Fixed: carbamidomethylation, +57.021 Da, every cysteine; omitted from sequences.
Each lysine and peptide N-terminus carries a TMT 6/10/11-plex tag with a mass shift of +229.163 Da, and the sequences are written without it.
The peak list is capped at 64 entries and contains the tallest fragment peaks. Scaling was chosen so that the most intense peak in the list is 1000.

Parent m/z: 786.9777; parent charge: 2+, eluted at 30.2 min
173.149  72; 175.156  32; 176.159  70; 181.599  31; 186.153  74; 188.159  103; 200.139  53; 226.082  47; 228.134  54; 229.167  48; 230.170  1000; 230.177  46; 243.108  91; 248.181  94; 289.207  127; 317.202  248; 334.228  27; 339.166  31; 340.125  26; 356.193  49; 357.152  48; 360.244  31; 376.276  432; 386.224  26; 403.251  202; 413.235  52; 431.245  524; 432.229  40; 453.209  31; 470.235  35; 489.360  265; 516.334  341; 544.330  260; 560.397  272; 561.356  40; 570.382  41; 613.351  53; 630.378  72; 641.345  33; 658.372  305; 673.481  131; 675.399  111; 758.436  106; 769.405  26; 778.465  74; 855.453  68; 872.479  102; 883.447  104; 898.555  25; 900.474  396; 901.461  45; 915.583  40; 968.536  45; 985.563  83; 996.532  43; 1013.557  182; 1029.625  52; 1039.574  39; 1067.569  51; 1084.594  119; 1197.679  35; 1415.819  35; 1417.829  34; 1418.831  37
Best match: SNLNQNLALK
Posterior probability: 0.99
Elemental formula: C63[13C]8H123N17[15N]2O20; Theoretical neutral mass: 1571.9401 Da; Precursor mass error: +0.5 ppm; Explained intensity: 80%; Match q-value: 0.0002; Measured neutral mass: 1571.941 Da
Fragment annotation:
173.149  72 unknown; 175.156  32 unknown; 176.159  70 unknown; 181.599  31 unknown; 186.153  74 unknown; 188.159  103 unknown; 200.139  53 internal-NL-CO; 226.082  47 unknown; 228.134  54 internal-NL; 229.167  48 unknown; 230.170  1000 whole tag; 230.177  46 unknown; 243.108  91 internal-NQ; 248.181  94 unknown; 289.207  127 a1; 317.202  248 b1; 334.228  27 unknown; 339.166  31 unknown; 340.125  26 unknown; 356.193  49 internal-LNQ; 357.152  48 internal-NQN; 360.244  31 unknown; 376.276  432 y1; 386.224  26 unknown; 403.251  202 a2; 413.235  52 b2-H2O; 431.245  524 b2; 432.229  40 unknown; 453.209  31 unknown; 470.235  35 internal-NLNQ; 489.360  265 y2; 516.334  341 a3; 544.330  260 b3; 560.397  272 y3; 561.356  40 unknown; 570.382  41 unknown; 613.351  53 unknown; 630.378  72 a4; 641.345  33 b4-NH3; 658.372  305 b4; 673.481  131 y4; 675.399  111 unknown; 758.436  106 unknown; 769.405  26 b5-NH3; 778.465  74 p-NH3 2+; 855.453  68 unknown; 872.479  102 a6; 883.447  104 b6-NH3; 898.555  25 y6-NH3; 900.474  396 b6; 901.461  45 unknown; 915.583  40 y6; 968.536  45 unknown; 985.563  83 a7; 996.532  43 b7-NH3; 1013.557  182 b7; 1029.625  52 y7; 1039.574  39 unknown; 1067.569  51 b8-NH3; 1084.594  119 b8; 1197.679  35 b9; 1415.819  35 unknown; 1417.829  34 unknown; 1418.831  37 unknown

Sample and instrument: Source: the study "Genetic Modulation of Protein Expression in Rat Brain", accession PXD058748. The sample was sourced from Rattus norvegicus. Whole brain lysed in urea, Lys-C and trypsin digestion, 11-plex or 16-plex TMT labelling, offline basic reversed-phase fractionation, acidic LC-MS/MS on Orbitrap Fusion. Recorded for this sample: material: whole brain. Digestion protease: trypsin. Setup: Orbitrap Fusion, HCD.